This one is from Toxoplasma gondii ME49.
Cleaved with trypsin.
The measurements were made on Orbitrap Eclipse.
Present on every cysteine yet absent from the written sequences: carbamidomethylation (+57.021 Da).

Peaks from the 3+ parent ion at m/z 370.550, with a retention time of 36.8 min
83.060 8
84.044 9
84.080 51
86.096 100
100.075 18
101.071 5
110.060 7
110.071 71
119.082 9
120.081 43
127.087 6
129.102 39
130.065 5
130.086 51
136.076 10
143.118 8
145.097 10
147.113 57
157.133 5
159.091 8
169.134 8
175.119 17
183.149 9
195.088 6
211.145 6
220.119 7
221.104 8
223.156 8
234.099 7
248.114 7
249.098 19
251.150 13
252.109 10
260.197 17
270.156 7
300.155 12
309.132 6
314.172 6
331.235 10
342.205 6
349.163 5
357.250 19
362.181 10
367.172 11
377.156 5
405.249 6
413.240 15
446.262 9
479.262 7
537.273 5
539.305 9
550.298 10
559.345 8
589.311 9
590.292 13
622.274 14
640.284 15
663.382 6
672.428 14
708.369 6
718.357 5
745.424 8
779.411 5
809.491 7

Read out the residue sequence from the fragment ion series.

The 3+ precursor ion, m/z 370.550, has neutral mass 1108.628 Da.

The y series is read from the C-terminus and starts from water plus a proton (19.018):
y1 147.113: +128.095 = K
y2 260.197: +113.084 = L/I
y3 331.235: +71.038 = A
y4 446.262: +115.027 = D
y5 559.345: +113.083 = L/I
y6 672.428: +113.083 = L/I
y7 809.491: +137.063 = H
Step from the final y ion to the whole peptide (MH+): 300.14 = an unassigned stretch

Combined: {300.14}HLLDALK. These steps give only the mass of each gap. I and L are not distinguished.

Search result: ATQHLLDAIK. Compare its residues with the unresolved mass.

300.14 = ATQ (calculated 300.143)
Calculated mass 1108.624 Da; observed 1108.628 Da.

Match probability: 0.99
Peak annotations: 84.044 -> immonium Q-NH3, 84.080 -> immonium K-NH3, 86.096 -> immonium L/I, 101.071 -> immonium Q, 110.071 -> immonium H, 129.102 -> y1-H2O, 130.086 -> y1-NH3, 145.097 -> a2, 147.113 -> y1, 260.197 -> y2, 300.155 -> int. LDA, 331.235 -> y3, 342.205 -> int. LLD, 349.163 -> int. TQH-H2O, 367.172 -> int. TQH, 405.249 -> y7++, 413.240 -> int. LLDA, 446.262 -> y4, 479.262 -> int. HLLD, 559.345 -> y5, 672.428 -> y6, 779.411 -> b7, 809.491 -> y7